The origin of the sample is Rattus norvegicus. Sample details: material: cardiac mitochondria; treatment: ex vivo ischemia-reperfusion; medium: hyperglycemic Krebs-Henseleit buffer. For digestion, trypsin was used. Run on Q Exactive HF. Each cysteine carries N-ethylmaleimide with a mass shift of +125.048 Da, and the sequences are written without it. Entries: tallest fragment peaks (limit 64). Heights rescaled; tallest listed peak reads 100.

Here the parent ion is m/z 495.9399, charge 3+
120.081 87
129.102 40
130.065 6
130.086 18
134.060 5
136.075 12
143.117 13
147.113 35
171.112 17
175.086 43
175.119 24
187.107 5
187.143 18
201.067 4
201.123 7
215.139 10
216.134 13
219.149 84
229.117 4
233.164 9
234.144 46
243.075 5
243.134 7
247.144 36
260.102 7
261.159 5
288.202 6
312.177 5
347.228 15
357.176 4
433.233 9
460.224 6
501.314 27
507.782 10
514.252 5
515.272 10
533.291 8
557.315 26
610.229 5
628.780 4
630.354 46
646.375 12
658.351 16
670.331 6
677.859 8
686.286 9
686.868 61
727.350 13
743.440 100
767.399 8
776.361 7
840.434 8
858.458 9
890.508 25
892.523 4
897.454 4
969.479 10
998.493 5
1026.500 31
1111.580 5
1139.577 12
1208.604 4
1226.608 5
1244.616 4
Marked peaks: 147.113 (y1) | 234.144 (y2) | 347.228 (y3) | 533.291 (y5) | 646.375 (y6) | 858.458 (y8) | 507.782 (y9 2+) | 557.315 (y10 2+) | 658.351 (y11 2+) | 686.868 (y12 2+) | 171.112 (b2) | 840.434 (b7) | 1139.577 (b10) | 129.102 (y1-H2O) | 130.086 (y1-NH3) | 216.134 (y2-H2O) | 677.859 (y12-H2O 2+) | 143.117 (a2) | 1111.580 (a10) | 515.272 (internal-GW[Oxidation]VR)
Suggested sequence: LGW[Oxidation]VRPDLGELSK
Confidence: 90%
Modifications: oxidation on W3
Chemical formula: C67H108N18O20
Calculated monoisotopic mass: 1484.7987 Da
Precursor error: -0.6 ppm
Explained intensity: 34%
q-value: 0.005
Protein: NADH dehydrogenase [ubiquinone] 1 alpha subcomplex subunit 8 (Ndufa8, F7EXQ7)
Location: 166-178
Residues the ladder does not order: P6-D7, G9-E10